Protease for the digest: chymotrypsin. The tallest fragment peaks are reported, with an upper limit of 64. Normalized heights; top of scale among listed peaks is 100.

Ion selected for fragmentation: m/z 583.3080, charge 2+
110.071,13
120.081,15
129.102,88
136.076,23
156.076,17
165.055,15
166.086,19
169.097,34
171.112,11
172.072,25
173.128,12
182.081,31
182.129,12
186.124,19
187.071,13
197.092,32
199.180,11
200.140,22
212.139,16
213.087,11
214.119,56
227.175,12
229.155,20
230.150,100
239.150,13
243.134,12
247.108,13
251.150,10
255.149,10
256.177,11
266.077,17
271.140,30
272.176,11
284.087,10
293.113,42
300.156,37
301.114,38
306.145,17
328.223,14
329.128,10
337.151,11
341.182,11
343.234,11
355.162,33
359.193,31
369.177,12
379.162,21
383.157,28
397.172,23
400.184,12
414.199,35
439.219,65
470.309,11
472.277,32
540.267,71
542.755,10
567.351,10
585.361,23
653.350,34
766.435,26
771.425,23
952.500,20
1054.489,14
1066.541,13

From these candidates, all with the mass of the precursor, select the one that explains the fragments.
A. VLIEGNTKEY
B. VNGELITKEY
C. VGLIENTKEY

It is B, VNGELITKEY. The b and y ion matches total 4 for A, 10 for B and 4 for C.

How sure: 99%
Fragment assignments: y1 = 182.081, y3 = 439.219, y4 = 540.267, y5 = 653.350, y6 = 766.435, y8 = 952.500, y9 = 1066.541, b2 = 214.119, b3 = 271.140, b4 = 400.184, y2-H2O = 293.113, b2-NH3 = 197.092, b4-NH3 = 383.157, a2 = 186.124, int(GEL) = 300.156, int(NGE) = 301.114, int(LIT) = 328.223, int(TKE-H2O) = 341.182, int(ITK) = 343.234, int(TKE) = 359.193, int(NGEL) = 414.199, int(ITKE) = 472.277, Y immonium = 136.076